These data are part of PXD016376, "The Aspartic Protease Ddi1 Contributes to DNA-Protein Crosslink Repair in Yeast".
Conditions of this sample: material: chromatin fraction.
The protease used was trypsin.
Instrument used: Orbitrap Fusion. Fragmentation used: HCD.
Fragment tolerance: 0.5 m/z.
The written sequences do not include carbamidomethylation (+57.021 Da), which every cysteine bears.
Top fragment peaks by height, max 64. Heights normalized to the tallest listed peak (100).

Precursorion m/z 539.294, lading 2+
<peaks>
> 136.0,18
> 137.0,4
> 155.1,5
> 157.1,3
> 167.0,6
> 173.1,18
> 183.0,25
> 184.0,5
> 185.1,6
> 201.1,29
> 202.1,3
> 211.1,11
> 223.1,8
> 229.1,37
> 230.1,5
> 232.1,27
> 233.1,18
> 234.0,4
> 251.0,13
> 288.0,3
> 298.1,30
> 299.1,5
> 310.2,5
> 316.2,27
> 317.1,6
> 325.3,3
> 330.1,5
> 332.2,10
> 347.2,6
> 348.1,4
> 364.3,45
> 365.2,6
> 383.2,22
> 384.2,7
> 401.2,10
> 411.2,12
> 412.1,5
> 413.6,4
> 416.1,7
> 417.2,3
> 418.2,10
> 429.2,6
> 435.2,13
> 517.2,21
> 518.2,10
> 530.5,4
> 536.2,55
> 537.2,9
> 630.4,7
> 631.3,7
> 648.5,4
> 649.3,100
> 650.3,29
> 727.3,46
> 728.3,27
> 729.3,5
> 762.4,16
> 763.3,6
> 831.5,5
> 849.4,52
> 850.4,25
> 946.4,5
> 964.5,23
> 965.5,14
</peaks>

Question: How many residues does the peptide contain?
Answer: A total of 9 residues.

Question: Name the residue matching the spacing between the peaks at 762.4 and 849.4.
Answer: Observed difference: 87.0. Matching residue: serine (S). Residue mass: 87.0.

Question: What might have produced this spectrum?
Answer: LDSIITSYR[+10.0083]
Match probability: 99%

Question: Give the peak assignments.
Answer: 185.1 y1+; 435.2 y3+; 536.2 y4+; 649.3 y5+; 325.3 y5++; 762.4 y6+; 849.4 y7+; 964.5 y8+; 229.1 b2+; 316.2 b3+; 429.2 b4+; 167.0 y1-H2O+; 418.2 y3-NH3+; 831.5 y7-H2O+; 946.4 y8-H2O+; 211.1 b2-H2O+; 298.1 b3-H2O+; 411.2 b4-H2O+; 201.1 a2+; 401.2 a4+; 530.5 precursor-H2O++; 136.0 Imm-Y; 537.2 y4+ 13C; 650.3 y5+ 13C; 763.3 y6+ 13C; 850.4 y7+ 13C; 965.5 y8+ 13C

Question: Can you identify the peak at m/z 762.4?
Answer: Assignment for m/z 762.4: y6+, i.e. the last 6 residues (IITSYR), charge 1+.